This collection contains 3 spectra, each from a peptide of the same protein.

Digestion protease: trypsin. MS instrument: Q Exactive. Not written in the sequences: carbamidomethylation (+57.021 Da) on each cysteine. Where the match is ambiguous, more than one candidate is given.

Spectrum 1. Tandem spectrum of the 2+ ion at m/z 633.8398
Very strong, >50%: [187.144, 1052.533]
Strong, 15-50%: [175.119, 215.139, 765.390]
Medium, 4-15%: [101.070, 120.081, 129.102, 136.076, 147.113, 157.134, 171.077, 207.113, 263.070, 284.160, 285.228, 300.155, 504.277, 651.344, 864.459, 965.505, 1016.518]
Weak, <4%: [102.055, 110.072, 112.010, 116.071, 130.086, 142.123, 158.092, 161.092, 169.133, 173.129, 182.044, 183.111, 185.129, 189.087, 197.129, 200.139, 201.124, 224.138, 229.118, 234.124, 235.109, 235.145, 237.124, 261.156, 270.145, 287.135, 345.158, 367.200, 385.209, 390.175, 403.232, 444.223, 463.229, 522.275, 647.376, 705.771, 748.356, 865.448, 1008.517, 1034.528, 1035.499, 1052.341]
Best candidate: TLSTVNFTVER
Estimated probability: 0.99
Alternatives: none found
Ions assigned: 102.055 -> immonium E, 120.081 -> immonium F, 158.092 -> y1-NH3, 161.092 -> int. ST-CO, 171.077 -> int. ST-H2O, 173.129 -> int. LS-CO, 175.119 -> y1, 183.111 -> int. LS-H2O, 187.144 -> a2, 189.087 -> int. ST, 197.129 -> b2-H2O, 201.124 -> int. LS, 215.139 -> b2, 229.118 -> int. VE, 284.160 -> b3-H2O, 287.135 -> y2-NH3, 385.209 -> b4-H2O, 403.232 -> y3, 504.277 -> y4, 651.344 -> y5, 748.356 -> y6-NH3, 765.390 -> y6, 864.459 -> b8, 965.505 -> y8, 1034.528 -> y9-H2O, 1035.499 -> y9-NH3, 1052.533 -> y9

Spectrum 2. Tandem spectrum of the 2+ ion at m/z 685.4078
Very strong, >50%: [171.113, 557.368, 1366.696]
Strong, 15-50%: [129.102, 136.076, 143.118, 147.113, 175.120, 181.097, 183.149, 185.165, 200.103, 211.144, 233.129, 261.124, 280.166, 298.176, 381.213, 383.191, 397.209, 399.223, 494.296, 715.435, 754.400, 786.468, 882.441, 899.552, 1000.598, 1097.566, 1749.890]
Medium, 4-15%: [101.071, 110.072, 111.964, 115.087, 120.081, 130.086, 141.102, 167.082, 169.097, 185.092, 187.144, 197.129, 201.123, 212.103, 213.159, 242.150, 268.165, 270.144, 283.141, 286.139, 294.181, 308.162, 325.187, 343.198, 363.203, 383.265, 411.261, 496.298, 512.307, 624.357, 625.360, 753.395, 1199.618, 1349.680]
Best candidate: GLAQTLAGTPSLLK
Estimated probability: 0.99
Alternatives: none found
Ions assigned: 101.071 -> immonium Q, 129.102 -> y1-H2O, 130.086 -> y1-NH3, 143.118 -> a2, 147.113 -> y1, 171.113 -> b2, 242.150 -> b3, 280.166 -> int. PSL-H2O, 286.139 -> int. TPS, 298.176 -> int. PSL, 325.187 -> int. QTL-H2O, 343.198 -> int. QTL, 399.223 -> int. TPSL, 557.368 -> y5, 715.435 -> y7, 786.468 -> y8, 899.552 -> y9, 1000.598 -> y10
Probable co-eluting peptide: IVPTISIPYPLGDPATSKEEQHALR/4 at m/z 683.87, with 175.120 -> y1, 213.159 -> b2, 411.261 -> b4, 496.298 -> y4, 624.357 -> y5, 753.395 -> y6, 882.441 -> y7, 1097.566 -> y9

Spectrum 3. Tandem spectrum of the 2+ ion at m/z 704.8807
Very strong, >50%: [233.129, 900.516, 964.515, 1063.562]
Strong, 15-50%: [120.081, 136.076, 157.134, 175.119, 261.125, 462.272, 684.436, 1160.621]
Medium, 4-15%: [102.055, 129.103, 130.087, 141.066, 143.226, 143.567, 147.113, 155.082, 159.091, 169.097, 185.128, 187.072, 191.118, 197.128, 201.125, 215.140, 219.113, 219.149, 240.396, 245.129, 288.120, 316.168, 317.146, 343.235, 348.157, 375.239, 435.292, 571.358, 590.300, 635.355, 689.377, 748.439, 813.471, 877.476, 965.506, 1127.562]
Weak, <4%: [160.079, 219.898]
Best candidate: IAPYSEILM(+15.99)LSR
Estimated probability: 0.99
Alternatives: none found
Ions assigned: 102.055 -> immonium E, 136.076 -> immonium Y, 157.134 -> a2, 175.119 -> y1, 185.128 -> b2, 348.157 -> int. PYS, 375.239 -> y3, 571.358 -> y5-CH4SO, 635.355 -> y5, 684.436 -> y6-CH4SO, 748.439 -> y6, 877.476 -> y7, 900.516 -> y8-CH4SO, 964.515 -> y8

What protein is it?
Uncharacterized protein (TPE_0893, S6A885, Treponema pedis).

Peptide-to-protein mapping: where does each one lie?
IAPYSEILMLSR (439-450), TLSTVNFTVER (565-575), GLAQTLAGTPSLLK (578-591).

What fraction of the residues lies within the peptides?
covered=37; length=614 residues; coverage=6%